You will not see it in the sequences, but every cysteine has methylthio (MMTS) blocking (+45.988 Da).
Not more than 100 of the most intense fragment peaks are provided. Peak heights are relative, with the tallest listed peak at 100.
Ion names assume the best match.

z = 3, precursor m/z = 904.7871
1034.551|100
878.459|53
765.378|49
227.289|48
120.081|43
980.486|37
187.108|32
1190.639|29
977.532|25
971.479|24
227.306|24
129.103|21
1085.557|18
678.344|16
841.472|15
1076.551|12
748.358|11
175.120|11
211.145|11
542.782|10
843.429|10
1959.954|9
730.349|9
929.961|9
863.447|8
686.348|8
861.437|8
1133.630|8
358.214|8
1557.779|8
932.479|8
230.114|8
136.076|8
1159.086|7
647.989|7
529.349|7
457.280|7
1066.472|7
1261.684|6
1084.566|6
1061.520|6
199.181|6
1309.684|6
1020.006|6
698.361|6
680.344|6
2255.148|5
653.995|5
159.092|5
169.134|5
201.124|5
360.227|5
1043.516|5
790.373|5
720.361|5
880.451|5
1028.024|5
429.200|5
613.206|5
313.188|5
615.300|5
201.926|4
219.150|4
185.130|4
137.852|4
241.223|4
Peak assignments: 175.120: y1 +R, 529.349: y4 +IIQ, 678.344: y5 +C, 765.378: y6 +S, 878.459: y7 +I, 977.532: y8 +V, 1034.551: y9 +G, 1133.630: y10 +V, 1190.639: y11 +G, 1261.684: y12 +A, 841.472: b7, 790.373: b15^2+, 748.358: y6-17, 861.437: y7-17, 169.134: b3-18^2+, 1084.566: b10-18, 542.782: b10-18^2+, 199.181: a2, 187.108: internal-VS, 201.124: internal-SL, 313.188: internal-GVGV
Leading candidate: ILKEEEVSSSLCSAGVGVISCIIQR
Estimated probability: 90%
Mods: only the fixed ones; Chemical formula: C113H198N30O38S4; Cleavages seen: 11 of 24; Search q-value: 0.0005; Order not shown by the fragments: I1-V7, S8-S13, I22-Q24

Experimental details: Derived from Arabidopsis thaliana. Recorded for this sample: strain: Col-0; material: seedlings, 7-day-old; extract: streptavidin pull-down of biotinylated proteins, on-bead trypsin digest. Proteolysis: trypsin. MS2 spectra: HCD, acquired on Orbitrap Exploris 480.